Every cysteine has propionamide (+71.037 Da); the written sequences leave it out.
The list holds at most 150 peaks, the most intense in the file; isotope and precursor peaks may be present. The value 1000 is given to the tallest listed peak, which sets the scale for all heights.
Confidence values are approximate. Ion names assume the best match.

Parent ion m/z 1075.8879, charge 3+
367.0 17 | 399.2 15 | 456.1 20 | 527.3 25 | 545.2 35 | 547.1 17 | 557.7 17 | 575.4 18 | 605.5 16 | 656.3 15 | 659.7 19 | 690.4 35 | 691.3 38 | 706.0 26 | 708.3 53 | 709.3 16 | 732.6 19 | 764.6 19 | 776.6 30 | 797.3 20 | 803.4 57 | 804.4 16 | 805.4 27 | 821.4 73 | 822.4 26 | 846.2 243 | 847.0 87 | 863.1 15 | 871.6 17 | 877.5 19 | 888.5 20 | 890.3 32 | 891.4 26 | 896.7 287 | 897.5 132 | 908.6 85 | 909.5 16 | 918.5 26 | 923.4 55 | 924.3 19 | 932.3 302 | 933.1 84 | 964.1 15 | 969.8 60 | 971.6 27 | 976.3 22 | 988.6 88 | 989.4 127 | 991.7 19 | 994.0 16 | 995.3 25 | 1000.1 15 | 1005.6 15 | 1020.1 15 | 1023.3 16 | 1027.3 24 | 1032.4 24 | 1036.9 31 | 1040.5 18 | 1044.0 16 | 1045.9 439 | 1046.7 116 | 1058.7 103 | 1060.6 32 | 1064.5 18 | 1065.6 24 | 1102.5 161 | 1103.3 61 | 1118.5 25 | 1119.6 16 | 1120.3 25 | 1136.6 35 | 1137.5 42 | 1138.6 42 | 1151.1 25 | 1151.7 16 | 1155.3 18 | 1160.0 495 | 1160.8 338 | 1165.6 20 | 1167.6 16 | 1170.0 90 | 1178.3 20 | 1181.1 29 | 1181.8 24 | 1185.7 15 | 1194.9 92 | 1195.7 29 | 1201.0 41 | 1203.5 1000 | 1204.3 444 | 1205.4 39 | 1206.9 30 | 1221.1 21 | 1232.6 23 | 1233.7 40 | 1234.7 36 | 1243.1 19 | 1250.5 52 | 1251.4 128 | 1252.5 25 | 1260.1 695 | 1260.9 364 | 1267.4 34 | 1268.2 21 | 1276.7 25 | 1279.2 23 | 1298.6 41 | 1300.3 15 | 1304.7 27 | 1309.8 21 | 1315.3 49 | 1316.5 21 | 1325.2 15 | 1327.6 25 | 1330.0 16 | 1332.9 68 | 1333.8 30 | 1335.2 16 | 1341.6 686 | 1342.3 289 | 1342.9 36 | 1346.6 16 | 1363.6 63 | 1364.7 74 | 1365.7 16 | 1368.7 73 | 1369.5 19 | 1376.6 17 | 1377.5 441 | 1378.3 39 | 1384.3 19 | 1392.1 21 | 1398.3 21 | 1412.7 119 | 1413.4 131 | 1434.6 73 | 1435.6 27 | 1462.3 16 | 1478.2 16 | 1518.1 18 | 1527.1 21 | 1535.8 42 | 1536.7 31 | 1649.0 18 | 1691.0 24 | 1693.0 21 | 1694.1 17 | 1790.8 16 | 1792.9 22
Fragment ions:
- 1165.6: y10
- 1691.0: y15
- 846.2: y15++
- 896.7: y16++ +T
- 932.3: y17++ +A
- 988.6: y18++ +L
- 1045.9: y19++ +N
- 1102.5: y20++ +L
- 1160.0: y21++ +D
- 1203.5: y22++ +S
- 1260.1: y23++ +L
- 1341.6: y24++ +Y
- 1412.7: y26++ +AA
- 545.2: b6
- 708.3: b7 +Y
- 821.4: b8 +L
- 908.6: b9 +S
- 1136.6: b11 +DL
- 1250.5: b12 +N
- 1363.6: b13 +L
- 1434.6: b14 +A
- 1535.8: b15 +T
- 803.4: b8-H2O
- 1118.5: b11-H2O
- 1232.6: b12-H2O
- 709.3: b7 isotope
- 804.4: b8-H2O isotope
- 822.4: b8 isotope
- 909.5: b9 isotope
- 1119.6: b11-H2O isotope
- 1435.6: b14 isotope
- 1536.7: b15 isotope
Candidate sequences:
1. DDATAAYLSDLNLATPALEDIVHQMIGLVR (confidence 99%)
Modifications: none; Calculated monoisotopic mass: 3224.6387 Da; Matched intensity: 49%; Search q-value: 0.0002; Order not shown by the fragments: D1-T4, P16-D20, I21-R30

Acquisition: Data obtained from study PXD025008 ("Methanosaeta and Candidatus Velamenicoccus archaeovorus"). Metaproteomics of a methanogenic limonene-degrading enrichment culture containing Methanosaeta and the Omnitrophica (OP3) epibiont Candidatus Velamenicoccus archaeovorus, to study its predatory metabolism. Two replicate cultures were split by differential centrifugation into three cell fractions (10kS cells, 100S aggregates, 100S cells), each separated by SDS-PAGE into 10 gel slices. Proteins were subjected to digestion with trypsin. Fragmentation: CID; instrument: LTQ Orbitrap Velos. MS2 resolution: low (0.5 m/z tolerance).